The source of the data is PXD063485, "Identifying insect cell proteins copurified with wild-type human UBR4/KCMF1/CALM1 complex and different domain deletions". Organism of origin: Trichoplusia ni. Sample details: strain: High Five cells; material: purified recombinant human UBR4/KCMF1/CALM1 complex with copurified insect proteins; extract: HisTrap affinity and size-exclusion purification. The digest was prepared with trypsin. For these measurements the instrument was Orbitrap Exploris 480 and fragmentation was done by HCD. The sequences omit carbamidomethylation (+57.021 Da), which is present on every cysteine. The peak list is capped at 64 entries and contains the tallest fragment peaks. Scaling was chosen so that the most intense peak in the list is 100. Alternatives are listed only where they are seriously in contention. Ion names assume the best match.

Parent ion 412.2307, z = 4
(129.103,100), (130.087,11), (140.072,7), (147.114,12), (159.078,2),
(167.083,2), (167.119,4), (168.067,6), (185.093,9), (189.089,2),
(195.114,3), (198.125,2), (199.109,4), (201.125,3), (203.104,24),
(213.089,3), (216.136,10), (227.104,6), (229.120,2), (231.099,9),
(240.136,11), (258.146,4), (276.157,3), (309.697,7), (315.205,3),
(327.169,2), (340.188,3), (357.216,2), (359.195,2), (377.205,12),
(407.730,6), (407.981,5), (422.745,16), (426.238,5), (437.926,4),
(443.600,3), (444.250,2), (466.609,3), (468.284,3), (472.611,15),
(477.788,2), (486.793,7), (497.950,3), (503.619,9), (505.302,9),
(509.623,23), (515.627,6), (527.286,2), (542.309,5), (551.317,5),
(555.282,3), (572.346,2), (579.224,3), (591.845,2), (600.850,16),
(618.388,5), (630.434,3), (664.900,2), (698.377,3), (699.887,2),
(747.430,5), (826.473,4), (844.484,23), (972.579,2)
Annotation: 147.114 (y1); 276.157 (y2); 377.205 (y3); 505.302 (y4); 618.388 (y5); 309.697 (y5²⁺); 747.430 (y6); 844.484 (y7); 422.745 (y7²⁺); 972.579 (y8); 486.793 (y8²⁺); 551.317 (y9²⁺); 600.850 (y10²⁺); 664.900 (y11²⁺); 443.600 (y11³⁺); 472.611 (y12³⁺); 515.627 (y13³⁺); 231.099 (b2); 129.103 (y1-H2O); 130.087 (y1-NH3); 258.146 (y2-H2O); 359.195 (y3-H2O); 826.473 (y7-H2O); 477.788 (y8-H2O²⁺); 542.309 (y9-H2O²⁺); 591.845 (y10-H2O²⁺); 213.089 (b2-H2O); 527.286 (b5-H2O); 203.104 (a2); 407.730 (p-H2O⁴⁺); 407.981 (p-NH3⁴⁺); 198.125 (internal-SK-H2O); 199.109 (internal-PE-CO); 201.125 (internal-VE-CO); 216.136 (internal-SK); 227.104 (internal-PE); 229.120 (internal-VE); 315.205 (internal-SKV); 340.188 (internal-PEI); 357.216 (internal-KVE); 444.250 (internal-ESKV); 468.284 (internal-KPEI); 698.377 (internal-PEIKTE)
Putative peptide: TESKVEKPEIKTEK
Confidence: very strong, 99%
PTMs: none
Calculated mass: 1644.8934 Da
Error: +0.2 ppm
Share of listed intensity explained: 77%
Bond coverage: 13 of 13
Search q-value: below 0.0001
Protein's organism: Trichoplusia ni
Observed mass: 1644.894 Da
Order not shown by the fragments: none